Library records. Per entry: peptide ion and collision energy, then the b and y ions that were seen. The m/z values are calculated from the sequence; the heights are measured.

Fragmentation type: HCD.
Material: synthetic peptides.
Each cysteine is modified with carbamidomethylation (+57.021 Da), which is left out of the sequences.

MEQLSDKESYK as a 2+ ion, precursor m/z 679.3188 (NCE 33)
[147.113,0.27] = y1
[261.090,0.57] = b2
[310.176,0.13] = y2
[389.149,0.72] = b3
[397.208,0.26] = y3
[428.706,0.04] = y7++
[485.248,0.04] = y8++
[502.233,0.08] = b4
[526.251,0.17] = y4
[549.277,0.22] = y9++
[589.265,0.02] = b5
[606.266,0.01] = b10++
[613.799,0.26] = y10++
[654.346,0.33] = y5
[704.292,0.03] = b6
[769.373,0.23] = y6
[832.387,0.01] = b7
[856.405,1.00] = y7
[961.430,0.07] = b8
[969.489,0.69] = y8
[1048.462,0.07] = b9
[1097.547,0.26] = y9
[1211.525,0.03] = b10
[1226.590,0.12] = y10

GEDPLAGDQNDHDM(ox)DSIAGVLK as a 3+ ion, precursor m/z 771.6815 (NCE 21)
[147.113,0.02] = y1
[187.071,0.18] = b2
[244.166,0.01] = y5++
[260.197,0.02] = y2
[302.098,0.22] = b3
[399.151,0.08] = b4
[416.287,0.01] = y4
[512.235,0.13] = b5
[583.272,0.41] = b6
[601.298,0.01] = y11++
[640.294,0.05] = b7
[658.811,0.01] = y12++
[687.440,0.02] = y7
[715.833,0.03] = y13++
[779.862,0.07] = y14++
[802.467,0.01] = y8
[837.375,0.11] = y15++
[865.886,1.00] = y16++
[883.379,0.01] = b9
[901.405,0.60] = y17++
[957.947,0.13] = y18++
[1006.473,0.45] = y19++
[1027.424,0.01] = b20++
[1063.987,0.19] = y20++

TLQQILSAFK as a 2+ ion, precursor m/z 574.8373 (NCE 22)
[147.113,0.09] = y1
[215.139,0.50] = b2
[294.181,0.08] = y2
[343.198,0.18] = b3
[365.218,0.09] = y3
[452.250,0.36] = y4
[467.771,1.00] = y8++
[471.256,0.09] = b4
[524.313,0.12] = y9++
[565.334,0.30] = y5
[584.340,0.14] = b5
[678.419,0.21] = y6
[697.424,0.11] = b6
[784.456,0.03] = b7
[806.477,0.48] = y7
[855.493,0.03] = b8
[934.536,0.97] = y8
[1002.562,0.07] = b9
[1047.620,0.01] = y9

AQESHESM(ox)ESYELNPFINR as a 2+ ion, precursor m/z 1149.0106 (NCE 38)
[175.119,0.30] = y1
[200.103,0.24] = b2
[289.162,0.11] = y2
[329.146,0.11] = b3
[553.237,0.30] = b5
[646.367,1.00] = y5
[682.279,0.30] = b6
[760.410,0.29] = y6
[769.309,0.08] = b13++
[769.311,0.08] = b7
[873.494,0.30] = y7
[1002.537,0.12] = y8
[1165.600,0.13] = y9
[1252.632,0.24] = y10
[1381.675,0.09] = y11

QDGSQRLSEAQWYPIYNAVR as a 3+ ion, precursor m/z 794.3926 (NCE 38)
[175.119,0.15] = y1
[244.093,0.02] = b2
[274.187,0.01] = y2
[345.224,0.03] = y3
[416.737,0.07] = y7++
[459.267,0.05] = y4
[536.755,0.03] = b10++
[600.784,0.01] = b11++
[622.331,0.23] = y5
[672.306,0.03] = b6
[735.415,0.12] = y6
[785.390,0.01] = b7
[832.468,1.00] = y7
[872.422,0.02] = b8
[995.531,0.19] = y8
[997.516,0.03] = y16++
[1001.465,0.08] = b9
[1054.495,0.02] = b18++
[1069.542,0.01] = y18++
[1072.502,0.09] = b10
[1181.610,0.09] = y9
[1200.560,0.17] = b11

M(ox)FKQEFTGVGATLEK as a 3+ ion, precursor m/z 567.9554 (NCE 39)
[147.113,0.51] = y1
[212.107,0.24] = b3++
[276.155,0.40] = y2
[295.111,0.08] = b2
[389.239,0.30] = y3
[490.287,0.34] = y4
[493.226,0.06] = b8++
[551.265,0.25] = b4
[561.324,0.08] = y5
[618.346,1.00] = y6
[680.307,0.28] = b5
[717.414,0.15] = y7
[774.436,0.41] = y8
[875.483,0.17] = y9

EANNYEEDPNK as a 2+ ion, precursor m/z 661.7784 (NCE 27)
[147.113,0.12] = y1
[201.087,0.17] = b2
[261.156,0.09] = y2
[315.130,0.10] = b3
[358.208,1.00] = y3
[429.173,0.05] = b4
[473.235,0.36] = y4
[504.717,0.05] = y8++
[561.739,0.10] = y9++
[592.236,0.09] = b5
[602.278,0.45] = y5
[731.321,0.95] = y6
[894.384,0.61] = y7
[965.348,0.07] = b8
[1008.427,0.26] = y8
[1122.470,0.27] = y9

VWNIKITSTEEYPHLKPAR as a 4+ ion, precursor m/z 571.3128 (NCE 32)
[175.119,0.51] = y1
[286.155,0.46] = b2
[343.209,0.39] = y3
[361.227,0.19] = y6++
[400.198,0.17] = b3
[409.753,0.62] = y7++
[471.304,0.28] = y4
[491.285,0.37] = y8++
[555.806,0.27] = y9++
[584.388,0.25] = y5
[590.656,0.36] = y15+++
[620.328,0.31] = y10++
[628.351,0.12] = y16+++
[666.365,0.84] = y17+++
[670.852,0.37] = y11++
[714.367,0.96] = y12++
[728.392,0.70] = y18+++
[764.891,1.00] = y13++
[818.500,0.70] = y7
[821.433,0.80] = y14++
[885.481,0.64] = y15++
[1110.605,0.17] = y9

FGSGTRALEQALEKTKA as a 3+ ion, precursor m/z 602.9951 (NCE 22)
[205.097,0.40] = b2
[218.150,0.10] = y2
[292.129,0.11] = b3
[319.198,0.14] = y3
[345.213,0.14] = y6++
[380.732,0.23] = y7++
[444.761,0.55] = y8++
[447.293,0.28] = y4
[460.235,0.31] = b9++
[509.282,0.15] = y9++
[524.265,0.75] = b10++
[559.783,1.00] = b11++
[576.335,0.55] = y5
[616.325,0.33] = b12++
[680.846,0.24] = b13++
[689.419,0.57] = y6
[729.917,0.13] = y13++
[758.428,0.27] = y14++
[760.456,0.37] = y7
[790.421,0.10] = b8
[795.418,0.33] = b15++
[801.944,0.62] = y15++
[830.455,0.46] = y16++
[859.465,0.20] = b16++
[888.515,0.18] = y8
[919.463,0.27] = b9

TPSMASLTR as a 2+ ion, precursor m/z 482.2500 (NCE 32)
[175.119,0.12] = y1
[199.108,0.20] = b2
[276.167,0.04] = y2
[286.140,0.09] = b3
[417.180,0.01] = b4
[431.726,0.51] = y8++
[476.283,0.27] = y4
[488.217,0.01] = b5
[547.320,0.59] = y5
[678.360,0.42] = y6
[765.392,1.00] = y7
[862.445,0.11] = y8

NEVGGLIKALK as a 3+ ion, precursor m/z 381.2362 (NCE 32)
[147.113,0.67] = y1
[230.168,0.07] = y4++
[244.093,0.18] = b2
[260.197,0.23] = y2
[286.710,0.09] = y5++
[331.234,0.40] = y3
[343.252,0.17] = y6++
[371.763,0.24] = y7++
[400.274,1.00] = y8++
[449.808,0.08] = y9++
[459.329,0.44] = y4
[572.413,0.44] = y5
[685.497,0.07] = y6
[742.519,0.07] = y7
[799.540,0.25] = y8